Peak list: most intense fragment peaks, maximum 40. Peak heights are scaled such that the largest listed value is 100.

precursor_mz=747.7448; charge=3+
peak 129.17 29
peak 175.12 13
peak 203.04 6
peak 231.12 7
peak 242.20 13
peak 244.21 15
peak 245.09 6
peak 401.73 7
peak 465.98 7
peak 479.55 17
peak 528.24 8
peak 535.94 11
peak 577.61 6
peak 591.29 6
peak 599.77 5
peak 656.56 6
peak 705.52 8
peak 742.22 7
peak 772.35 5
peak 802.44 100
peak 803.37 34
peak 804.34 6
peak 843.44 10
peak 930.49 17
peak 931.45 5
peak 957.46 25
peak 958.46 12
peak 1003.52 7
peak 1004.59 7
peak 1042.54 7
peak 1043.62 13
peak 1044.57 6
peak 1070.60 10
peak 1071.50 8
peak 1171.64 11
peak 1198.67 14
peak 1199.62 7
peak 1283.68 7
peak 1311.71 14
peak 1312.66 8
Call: AVSRNPFANIQLKPTVTNDR, confident, 99%
Mods: none | Calculated mass: 2240.2026 Da | Precursor error: +4.5 ppm | Cleavages seen: 10 of 19 | Precursor neutral mass: 2240.213 Da | Stretches of unproven order: A1-N5, P6-F7, T15-D19
Interpreted peaks:
802.44: y7
803.37: y7 iso1
957.46: b9
930.49: y8
479.55: b9^2
1198.67: b11
1311.71: b12
1043.62: y9
175.12: y1
958.46: b9 iso1
535.94: b10^2
1171.64: y10
1070.60: b10
843.44: b8
1312.66: b12 iso1
528.24: b5
705.52: y6
1071.50: b10 iso1
1199.62: b11 iso1
465.98: y8^2
401.73: y7^2
656.56: b12^2
1044.57: y9 iso1
931.45: y8 iso1
599.77: b11^2
772.35: b7

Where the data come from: In terms of species, the sample is from Sus scrofa domesticus. Sample details: strain: Duroc; material: seminal plasma extracellular vesicles; method: nano-LC C18, Orbitrap Fusion Lumos, positive mode, data-dependent acquisition. Protease used: trypsin. Precursors were fragmented using HCD. Fragment masses are of low resolution, good to about 0.5 m/z.